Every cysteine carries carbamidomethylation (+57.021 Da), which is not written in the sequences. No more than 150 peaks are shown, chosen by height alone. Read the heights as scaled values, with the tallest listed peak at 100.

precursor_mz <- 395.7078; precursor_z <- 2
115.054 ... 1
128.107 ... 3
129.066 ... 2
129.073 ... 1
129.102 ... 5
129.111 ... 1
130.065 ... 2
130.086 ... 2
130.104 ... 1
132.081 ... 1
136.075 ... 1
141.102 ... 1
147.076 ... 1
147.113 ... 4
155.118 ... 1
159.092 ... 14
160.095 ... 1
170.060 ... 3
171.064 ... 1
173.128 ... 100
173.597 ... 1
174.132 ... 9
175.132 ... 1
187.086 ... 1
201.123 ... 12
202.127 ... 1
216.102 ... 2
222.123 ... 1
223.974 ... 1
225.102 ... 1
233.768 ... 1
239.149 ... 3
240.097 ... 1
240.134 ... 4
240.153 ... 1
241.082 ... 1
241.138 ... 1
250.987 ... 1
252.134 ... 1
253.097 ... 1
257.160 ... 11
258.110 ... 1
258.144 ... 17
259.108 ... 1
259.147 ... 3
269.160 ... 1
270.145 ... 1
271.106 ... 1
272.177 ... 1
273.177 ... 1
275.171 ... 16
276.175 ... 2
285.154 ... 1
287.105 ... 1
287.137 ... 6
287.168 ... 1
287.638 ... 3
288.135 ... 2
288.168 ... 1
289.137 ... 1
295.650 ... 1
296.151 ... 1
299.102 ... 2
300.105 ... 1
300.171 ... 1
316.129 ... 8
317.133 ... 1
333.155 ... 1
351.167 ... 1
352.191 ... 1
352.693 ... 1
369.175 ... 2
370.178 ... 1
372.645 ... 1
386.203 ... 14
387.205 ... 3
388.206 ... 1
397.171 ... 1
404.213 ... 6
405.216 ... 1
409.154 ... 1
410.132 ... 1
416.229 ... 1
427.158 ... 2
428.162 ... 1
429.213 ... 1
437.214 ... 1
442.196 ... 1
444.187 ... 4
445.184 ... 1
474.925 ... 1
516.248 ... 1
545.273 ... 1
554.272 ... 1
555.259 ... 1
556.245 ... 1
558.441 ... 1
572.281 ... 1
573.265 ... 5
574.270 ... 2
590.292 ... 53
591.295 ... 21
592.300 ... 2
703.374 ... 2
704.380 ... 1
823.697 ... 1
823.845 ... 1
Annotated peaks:
y1-H2O 129.102
y1-NH3 130.086
y1 147.113
imm. W 159.092
imm. W M+1 160.095
a2 173.128
a2 M+1 174.132
b2 201.123
b2 M+1 202.127
int EQ-H2O 240.097
y2-H2O 257.160
int EQ 258.110
y2-NH3 258.144
y2-NH3 M+1 259.147
int LW-CO 272.177
y2 275.171
y2 M+1 276.175
y4-NH3++ 287.137
y4-NH3++ M+1 287.638
int WE-CO 288.135
int WE-CO M+1 289.137
y4++ 295.650
y4++ M+1 296.151
int LW 300.171
int WE 316.129
int WE M+1 317.133
y5++ 352.191
y5++ M+1 352.693
y3-H2O 386.203
y3-H2O M+1 387.205
y3-H2O M+2 388.206
y3 404.213
y3 M+1 405.216
int LWE 429.213
int WEQ 444.187
b4 516.248
y4-H2O 572.281
y4-NH3 573.265
y4-NH3 M+1 574.270
y4 590.292
y4 M+1 591.295
y4 M+2 592.300
y5 703.374
y5 M+1 704.380
Best candidate: SLWEQK
ID confidence: 99%
Calculated mass: 789.4021 Da; Precursor error: -1.3 ppm; Explained intensity: 88%; Cleavages seen: 5 of 5; Neutral mass: 789.401 Da

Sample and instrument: The biological source of the sample is Homo sapiens. enzyme=trypsin. Which fragmentation method? HCD.